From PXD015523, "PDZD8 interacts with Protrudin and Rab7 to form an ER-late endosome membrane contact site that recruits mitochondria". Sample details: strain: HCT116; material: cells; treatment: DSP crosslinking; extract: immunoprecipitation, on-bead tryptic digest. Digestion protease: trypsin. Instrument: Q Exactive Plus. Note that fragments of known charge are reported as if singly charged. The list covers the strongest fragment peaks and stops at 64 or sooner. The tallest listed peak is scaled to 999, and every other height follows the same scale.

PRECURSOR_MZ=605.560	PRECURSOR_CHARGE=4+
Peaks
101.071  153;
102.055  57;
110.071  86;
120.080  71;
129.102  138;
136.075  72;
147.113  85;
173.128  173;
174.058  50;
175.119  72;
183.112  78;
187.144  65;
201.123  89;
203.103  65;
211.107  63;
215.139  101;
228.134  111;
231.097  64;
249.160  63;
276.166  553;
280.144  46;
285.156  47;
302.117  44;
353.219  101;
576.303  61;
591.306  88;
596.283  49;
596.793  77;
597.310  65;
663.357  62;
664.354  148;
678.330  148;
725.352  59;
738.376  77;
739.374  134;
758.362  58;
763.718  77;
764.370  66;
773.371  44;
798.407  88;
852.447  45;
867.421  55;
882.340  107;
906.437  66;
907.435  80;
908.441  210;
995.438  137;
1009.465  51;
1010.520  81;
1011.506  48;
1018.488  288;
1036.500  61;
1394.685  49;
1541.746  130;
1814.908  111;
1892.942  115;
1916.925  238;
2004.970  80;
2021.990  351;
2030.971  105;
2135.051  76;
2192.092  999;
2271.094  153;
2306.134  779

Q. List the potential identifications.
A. LNGLENRVEVGKDQEFTVDTR (0.99)

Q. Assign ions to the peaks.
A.
imm Q: 101.071
imm E: 102.055
imm F: 120.080
internal-TV-CO: 173.128
y1: 175.119
internal-TV-H2O: 183.112
internal-TV: 201.123
b2-NH3: 211.107
b2: 228.134
y2: 276.166
b3: 285.156
y5: 591.306
y6: 738.376
y7: 867.421
b16-NH3 2+: 906.437
y17 2+: 1011.506
y12: 1394.685
y16: 1892.942
y17-NH3: 2004.970
y17: 2021.990
y18: 2135.051
y19: 2192.092
y20: 2306.134

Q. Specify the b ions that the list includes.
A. b2 and b3.

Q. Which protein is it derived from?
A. Filamin-B (FLNB, O75369), residues 949 to 969.